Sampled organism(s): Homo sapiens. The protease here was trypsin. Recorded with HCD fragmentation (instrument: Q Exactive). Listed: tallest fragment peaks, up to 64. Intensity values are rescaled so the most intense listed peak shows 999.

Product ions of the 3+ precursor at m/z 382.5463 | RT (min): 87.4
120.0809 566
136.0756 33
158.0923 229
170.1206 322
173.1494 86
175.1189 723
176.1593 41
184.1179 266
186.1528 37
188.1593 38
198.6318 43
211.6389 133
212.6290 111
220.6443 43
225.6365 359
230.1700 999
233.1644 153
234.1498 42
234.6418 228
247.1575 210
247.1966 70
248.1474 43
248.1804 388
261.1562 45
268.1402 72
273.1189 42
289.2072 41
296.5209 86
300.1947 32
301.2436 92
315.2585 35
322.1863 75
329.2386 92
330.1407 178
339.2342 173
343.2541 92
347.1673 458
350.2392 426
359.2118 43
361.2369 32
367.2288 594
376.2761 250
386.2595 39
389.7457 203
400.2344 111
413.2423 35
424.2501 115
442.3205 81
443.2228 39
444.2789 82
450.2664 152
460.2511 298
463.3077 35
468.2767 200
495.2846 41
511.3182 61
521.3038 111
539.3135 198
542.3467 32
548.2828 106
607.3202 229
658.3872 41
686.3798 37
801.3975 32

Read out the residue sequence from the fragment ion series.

The precursor appears at m/z 382.5463 with charge 3+; its neutral mass is 1144.617 Da.

y ions: C-terminus first, starting mass water plus a proton (19.018):
y1 175.1189: +156.1011 = R
y3 347.1673: +172.0484 = maybe D + G; order not shown
y4 460.2511: +113.0838 = L/I
y5 607.3202: +147.0691 = F
Delta (MH+ - last y): 538.30 = an unread stretch

b series (read from the N-terminus; start 1.007, a proton):
b1 367.2288: +366.2215 = H with the terminal +229.16
b2 468.2767: +101.0479 = T
b3 539.3135: +71.0368 = A
b4 686.3798: +147.0663 = F

Combined: [TMT6plex]-HTAFL(172.0484 Da)R. These steps give only the mass of each gap. Each L may be isoleucine.

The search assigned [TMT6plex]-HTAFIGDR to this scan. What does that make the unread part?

The gap of 172.0484 is GD, calculated 172.048.
Calculated mass 1144.619 Da; observed 1144.617 Da.

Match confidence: 0.99
Ion assignments: 120.0809 F immonium | 158.0923 y1-NH3 | 175.1189 y1 | 184.1179 b1++ | 225.6365 b2-H2O++ | 230.1700 tag ion | 234.6418 b2++ | 261.1562 b3-H2O++ | 273.1189 y2-NH3 | 330.1407 y3-NH3 | 339.2342 a1 | 347.1673 y3 | 367.2288 b1 | 400.2344 b5++ | 443.2228 y4-NH3 | 450.2664 b2-H2O | 460.2511 y4 | 468.2767 b2 | 511.3182 a3 | 521.3038 b3-H2O | 539.3135 b3 | 607.3202 y5 | 658.3872 a4 | 686.3798 b4